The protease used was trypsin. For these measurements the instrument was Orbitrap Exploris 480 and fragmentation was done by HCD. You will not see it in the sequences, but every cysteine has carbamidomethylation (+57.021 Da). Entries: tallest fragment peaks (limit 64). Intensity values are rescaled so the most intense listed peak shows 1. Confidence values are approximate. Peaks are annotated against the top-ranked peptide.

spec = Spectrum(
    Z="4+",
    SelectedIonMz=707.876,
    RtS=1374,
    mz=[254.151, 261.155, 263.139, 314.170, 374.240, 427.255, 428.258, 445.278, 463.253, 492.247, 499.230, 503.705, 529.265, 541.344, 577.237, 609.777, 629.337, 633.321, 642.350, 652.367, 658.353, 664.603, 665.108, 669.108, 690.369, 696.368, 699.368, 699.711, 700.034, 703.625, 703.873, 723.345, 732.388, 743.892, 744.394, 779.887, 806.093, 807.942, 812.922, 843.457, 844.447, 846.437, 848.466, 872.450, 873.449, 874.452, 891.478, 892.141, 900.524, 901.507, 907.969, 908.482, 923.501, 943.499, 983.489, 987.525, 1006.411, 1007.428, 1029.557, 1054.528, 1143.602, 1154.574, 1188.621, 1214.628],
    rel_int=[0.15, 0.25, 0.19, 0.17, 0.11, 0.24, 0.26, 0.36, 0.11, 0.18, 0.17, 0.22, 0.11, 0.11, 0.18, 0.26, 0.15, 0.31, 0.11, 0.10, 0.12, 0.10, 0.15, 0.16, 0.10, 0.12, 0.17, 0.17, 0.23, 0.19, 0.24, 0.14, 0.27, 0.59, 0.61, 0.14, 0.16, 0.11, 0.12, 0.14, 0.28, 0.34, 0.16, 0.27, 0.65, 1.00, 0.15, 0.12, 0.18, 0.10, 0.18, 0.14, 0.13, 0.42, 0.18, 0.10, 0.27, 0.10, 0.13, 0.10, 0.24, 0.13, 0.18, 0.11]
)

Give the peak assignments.
mz,ion
633.32,y5
732.39,y6
846.44,y7
983.49,y8
492.25,y8++
1054.53,y9
743.89,y13++
807.94,y14++
843.46,y15++
907.97,y16++
629.34,y17+++
848.47,y23+++
891.48,y24+++
529.27,b5
642.35,b6
844.45,b8
943.50,b9
1143.60,b11
1214.63,b12
923.50,b18++
699.71,b20+++
463.25,b9-H2O++
703.63,parent-NH3++++
703.87,parent-NH3++++ isotope
744.39,y13++ isotope

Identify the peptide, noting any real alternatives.
GVEKDLTTVAEAKPHVVAHNVETVER
Estimated probability: 0.99

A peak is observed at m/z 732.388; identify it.
You are looking at y6 at m/z 732.388, which corresponds to the last 6 residues (VETVER), charge 1+.

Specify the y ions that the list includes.
y5, y6, y7, y8, y9, y13, y14, y15, y16, y17, y23 and y24.